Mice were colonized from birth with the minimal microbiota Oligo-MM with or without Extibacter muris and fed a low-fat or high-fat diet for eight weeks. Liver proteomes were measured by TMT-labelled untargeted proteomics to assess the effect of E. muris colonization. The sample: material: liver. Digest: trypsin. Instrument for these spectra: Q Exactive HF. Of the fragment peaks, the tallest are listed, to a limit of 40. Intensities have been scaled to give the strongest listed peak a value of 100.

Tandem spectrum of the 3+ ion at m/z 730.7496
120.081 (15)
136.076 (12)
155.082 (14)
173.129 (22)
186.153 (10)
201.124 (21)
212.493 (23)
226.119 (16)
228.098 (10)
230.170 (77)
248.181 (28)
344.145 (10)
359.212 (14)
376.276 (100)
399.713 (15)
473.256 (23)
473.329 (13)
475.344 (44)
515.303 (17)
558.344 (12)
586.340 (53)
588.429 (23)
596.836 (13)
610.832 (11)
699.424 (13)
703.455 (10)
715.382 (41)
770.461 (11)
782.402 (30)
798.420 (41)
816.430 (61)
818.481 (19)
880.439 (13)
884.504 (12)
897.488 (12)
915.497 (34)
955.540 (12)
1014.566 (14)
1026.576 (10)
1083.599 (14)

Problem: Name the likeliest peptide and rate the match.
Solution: [TMT6plex]-ENIETVVTGSLDDLVK[TMT6plex]
Confidence in the match: 99%
Other contenders: none

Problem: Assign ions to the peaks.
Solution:
376.276	y1
230.170	cleaved tag
816.430	b5
586.340	b3
475.344	y2
798.420	b5-H2O
715.382	b4
915.497	b6
473.256	b2
588.429	y3
173.129	int TV-CO
201.124	int TV
818.481	y5
359.212	b1
1014.566	b7
558.344	a3
897.488	b6-H2O
703.455	y4
344.145	int LDD

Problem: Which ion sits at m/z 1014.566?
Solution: m/z 1014.566, ion b7, the first 7 residues (ENIETVV), charge 1+.

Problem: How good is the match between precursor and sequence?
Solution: Compared with the calculated m/z (730.7472), the error amounts to +3.3 ppm.

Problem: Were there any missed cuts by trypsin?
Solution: None present.

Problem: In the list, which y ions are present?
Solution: y1, y2, y3, y4 and y5.